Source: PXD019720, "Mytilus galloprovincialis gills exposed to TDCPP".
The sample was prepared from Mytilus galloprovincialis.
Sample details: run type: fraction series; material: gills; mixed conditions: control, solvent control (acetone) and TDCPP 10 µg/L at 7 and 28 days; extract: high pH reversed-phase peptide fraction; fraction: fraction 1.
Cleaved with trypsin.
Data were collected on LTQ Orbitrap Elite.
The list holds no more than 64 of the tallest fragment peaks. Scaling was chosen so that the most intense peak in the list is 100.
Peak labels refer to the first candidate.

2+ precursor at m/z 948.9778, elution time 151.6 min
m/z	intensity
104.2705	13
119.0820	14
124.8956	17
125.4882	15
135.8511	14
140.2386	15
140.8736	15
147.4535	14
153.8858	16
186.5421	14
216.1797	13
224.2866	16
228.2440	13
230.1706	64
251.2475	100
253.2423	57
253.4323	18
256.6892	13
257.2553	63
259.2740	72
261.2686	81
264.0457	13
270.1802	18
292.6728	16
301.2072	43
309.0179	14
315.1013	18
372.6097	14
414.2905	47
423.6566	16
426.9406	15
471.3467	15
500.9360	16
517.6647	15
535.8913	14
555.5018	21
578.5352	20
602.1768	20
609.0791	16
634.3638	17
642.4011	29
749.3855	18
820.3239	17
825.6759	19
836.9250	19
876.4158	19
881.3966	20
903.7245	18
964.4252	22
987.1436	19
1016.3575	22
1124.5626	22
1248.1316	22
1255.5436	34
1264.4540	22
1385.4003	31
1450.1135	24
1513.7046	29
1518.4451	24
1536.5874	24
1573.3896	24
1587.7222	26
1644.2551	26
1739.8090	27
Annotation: 230.17 (whole tag); 301.21 (b1); 414.29 (b2); 634.36 (y3); 642.40 (b4); 749.39 (y4); 1255.54 (y8)
Call: (tmt)-AILDFEDDDEEK(tmt)
Posterior probability: 90%
Other possibilities: none found
Modifications: a TMT 6/10/11-plex tag on the N-terminus and a TMT 6/10/11-plex tag on K12
Formula: C77[13C]8H131N15[15N]2O31
Mass error: +0.2 ppm
Share of listed intensity explained: 16%
Cleavages seen: 5 of 11
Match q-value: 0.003
Residues whose order the peaks leave open: L3-D4, F5-D8, E10-K12